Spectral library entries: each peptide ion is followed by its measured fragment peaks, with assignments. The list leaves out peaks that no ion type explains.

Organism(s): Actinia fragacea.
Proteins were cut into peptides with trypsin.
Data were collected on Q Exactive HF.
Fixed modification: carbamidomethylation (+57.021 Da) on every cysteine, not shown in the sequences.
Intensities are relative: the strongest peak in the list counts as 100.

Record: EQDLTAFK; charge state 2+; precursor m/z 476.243
101.071	17	imm Q
102.055	40	a1
120.081	92	imm F
129.102	94	y1-H2O
130.086	58	y1-NH3
145.097	11	TA-CO internal
147.112	93	y1
173.091	13	TA internal
187.143	9	LT-CO internal
201.122	63	DL-CO internal
215.138	33	LT internal
229.117	15	DL internal
240.097	72	b2-H2O
241.081	12	b2-NH3
276.169	13	y2-H2O
294.180	100	y2
312.154	18	DLT-H2O internal
330.164	12	DLT internal
355.123	62	b3-H2O
365.217	67	y3
401.200	12	DLTA internal
402.714	10	y7-H2O++
466.264	93	y4
579.348	34	y5
694.374	87	y6
805.402	15	y7-NH3
Probability: 99%

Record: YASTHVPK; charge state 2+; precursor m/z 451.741
110.071	9	imm H
129.102	14	y1-H2O
130.086	4	y1-NH3
136.075	100	imm Y
147.113	8	y1
207.112	43	a2
209.139	3	HV-CO internal
226.154	5	y2-H2O
235.107	12	b2
237.135	6	HV internal
239.114	2	TH internal
244.165	20	y2
308.135	2	STH-H2O internal
325.684	1	y6-H2O++
326.145	21	STH internal
334.690	3	y6++
338.182	4	THV internal
343.234	5	y3
370.207	3	y7++
397.183	7	ASTH internal
425.213	28	STHV internal
480.292	3	y4
532.250	4	a5
542.233	3	b5-H2O
560.243	5	b5
581.338	4	y5
631.317	2	a6
659.312	2	b6
668.371	18	y6
739.407	12	y7
Probability: 99%

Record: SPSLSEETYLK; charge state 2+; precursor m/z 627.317
102.055	9	imm E
129.102	24	y1-H2O
130.086	16	y1-NH3
136.075	26	imm Y
147.112	32	y1
157.097	80	a2
167.081	7	b2-H2O
173.128	30	SL-CO internal
185.092	67	b2
201.123	11	SL internal
249.159	8	YL-CO internal
254.113	38	b3-H2O
260.196	16	y2
272.123	36	b3
277.154	7	YL internal
367.197	13	b4-H2O
423.259	16	y3
524.306	19	y4
526.269	10	y9-H2O++
583.798	30	y10++
653.349	12	y5
782.392	16	y6
869.422	100	y7
982.505	41	y8
1051.522	8	y9-H2O
1069.541	78	y9
Probability: 99%